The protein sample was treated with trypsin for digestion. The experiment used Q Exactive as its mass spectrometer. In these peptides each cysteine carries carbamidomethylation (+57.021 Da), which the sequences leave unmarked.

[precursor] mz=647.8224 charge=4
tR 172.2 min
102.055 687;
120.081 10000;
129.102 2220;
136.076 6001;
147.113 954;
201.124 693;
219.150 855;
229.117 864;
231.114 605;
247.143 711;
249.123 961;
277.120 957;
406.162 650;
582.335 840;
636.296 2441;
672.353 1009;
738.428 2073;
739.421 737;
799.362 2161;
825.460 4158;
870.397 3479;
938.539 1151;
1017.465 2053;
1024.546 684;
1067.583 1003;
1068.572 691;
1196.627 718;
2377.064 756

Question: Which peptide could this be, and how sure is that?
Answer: KETGGYYAFVEFEELSGVHNALK (confident)

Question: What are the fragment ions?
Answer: imm(E) 102.055, imm(F) 120.081, y1-H2O 129.102, imm(Y) 136.076, y1 147.113, internal LS 201.124, internal FV-CO 219.150, internal VE 229.117, internal FV 247.143, internal EF-CO 249.123, internal EF 277.120, internal EFE 406.162, y5 582.335, b6 636.296, y12++ 672.353, y7 738.428, b7 799.362, y8 825.460, b8 870.397, y9 938.539, b9 1017.465, y10 1067.583, y11 1196.627

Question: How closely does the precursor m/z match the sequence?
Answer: The m/z calculates to 647.8221, so the error is +0.4 ppm.

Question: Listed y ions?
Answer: y1, y5, y7, y8, y9, y10, y11 and y12.

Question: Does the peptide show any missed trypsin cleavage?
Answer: The enzyme failed to cut after K1, giving a count of 1.

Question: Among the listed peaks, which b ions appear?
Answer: b6, b7, b8 and b9.